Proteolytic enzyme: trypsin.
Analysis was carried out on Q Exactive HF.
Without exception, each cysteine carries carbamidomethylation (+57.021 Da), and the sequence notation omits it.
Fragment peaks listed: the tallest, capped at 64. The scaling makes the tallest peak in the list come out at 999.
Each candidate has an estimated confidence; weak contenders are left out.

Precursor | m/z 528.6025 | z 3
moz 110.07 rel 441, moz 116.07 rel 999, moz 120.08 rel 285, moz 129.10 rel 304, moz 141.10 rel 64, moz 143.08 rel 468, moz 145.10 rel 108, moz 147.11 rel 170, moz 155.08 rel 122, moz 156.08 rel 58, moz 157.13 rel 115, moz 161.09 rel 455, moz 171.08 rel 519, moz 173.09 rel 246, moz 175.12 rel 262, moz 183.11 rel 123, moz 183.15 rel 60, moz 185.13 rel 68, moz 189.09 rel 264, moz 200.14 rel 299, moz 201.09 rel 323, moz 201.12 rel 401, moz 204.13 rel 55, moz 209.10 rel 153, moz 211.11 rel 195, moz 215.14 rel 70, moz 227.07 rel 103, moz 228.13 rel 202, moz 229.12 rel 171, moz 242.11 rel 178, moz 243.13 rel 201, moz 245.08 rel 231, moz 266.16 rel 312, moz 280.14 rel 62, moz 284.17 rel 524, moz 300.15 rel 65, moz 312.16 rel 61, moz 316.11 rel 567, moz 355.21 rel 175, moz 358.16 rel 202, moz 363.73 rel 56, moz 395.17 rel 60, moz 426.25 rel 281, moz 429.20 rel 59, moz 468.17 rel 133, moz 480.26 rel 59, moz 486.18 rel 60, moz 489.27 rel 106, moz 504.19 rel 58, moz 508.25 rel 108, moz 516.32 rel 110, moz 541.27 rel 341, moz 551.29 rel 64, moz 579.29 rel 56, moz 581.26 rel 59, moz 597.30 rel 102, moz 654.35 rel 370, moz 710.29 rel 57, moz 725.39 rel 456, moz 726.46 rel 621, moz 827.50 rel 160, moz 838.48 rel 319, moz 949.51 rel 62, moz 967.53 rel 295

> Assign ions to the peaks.
mz,ion
110.07,immonium H
129.10,y1-H2O+
147.11,y1+
161.09,a2+
171.08,b2-H2O+
189.09,b2+
242.11,b3-H2O+
266.16,y2-H2O+
280.14,int. AAH
284.17,y2+
300.15,int. ALD
316.11,int. AED
355.21,y3+
358.16,int. EDI
395.17,int. DAAH
426.25,y4+
429.20,int. AEDI
486.18,b5-H2O+
504.19,b5+
541.27,y5+
654.35,y6+
725.39,y7+
838.48,y8+
949.51,y9-H2O+
967.53,y9+

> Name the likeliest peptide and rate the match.
STAEDIELALDAAHK
Probability correct: 0.99
Next best: nothing close

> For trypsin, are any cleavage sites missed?
Zero.